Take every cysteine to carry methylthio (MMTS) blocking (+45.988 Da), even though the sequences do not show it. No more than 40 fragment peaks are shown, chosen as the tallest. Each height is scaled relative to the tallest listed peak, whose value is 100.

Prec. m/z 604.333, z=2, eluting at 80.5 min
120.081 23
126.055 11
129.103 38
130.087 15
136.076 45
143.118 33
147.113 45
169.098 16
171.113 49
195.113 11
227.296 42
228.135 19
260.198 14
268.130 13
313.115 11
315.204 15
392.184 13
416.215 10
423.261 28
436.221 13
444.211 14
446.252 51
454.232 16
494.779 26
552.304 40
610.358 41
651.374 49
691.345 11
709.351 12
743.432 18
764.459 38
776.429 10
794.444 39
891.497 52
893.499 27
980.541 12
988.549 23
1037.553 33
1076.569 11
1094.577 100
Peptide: LGGSEIVEYLK - 0.99
PTMs: none
Molecular formula: C55H90N12O18
Calculated monoisotopic mass: 1206.6496 Da
Explained intensity: 58%
Bond coverage: 10 of 10
Measured neutral mass: 1206.651 Da
Order not shown by the fragments: none
Peaks accounted for: 147.11 (y1) | 260.20 (y2) | 423.26 (y3) | 552.30 (y4) | 651.37 (y5) | 764.46 (y6) | 893.50 (y7) | 980.54 (y8) | 1037.55 (y9) | 1094.58 (y10) | 171.11 (b2) | 228.14 (b3) | 444.21 (b5) | 129.10 (y1-H2O) | 130.09 (y1-NH3) | 1076.57 (y10-H2O) | 143.12 (a2) | 416.22 (a5) | 392.18 (internal VEY) | 136.08 (Imm-Y)

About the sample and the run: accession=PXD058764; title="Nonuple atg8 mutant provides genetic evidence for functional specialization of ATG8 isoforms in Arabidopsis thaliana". The biological material was derived from Arabidopsis thaliana. Conditions of this sample: strain: Col-0; material: seedlings, 7-day-old; extract: streptavidin pull-down of biotinylated proteins, on-bead trypsin digest. enzyme=trypsin. Instrument = Orbitrap Exploris 480; fragmentation = HCD.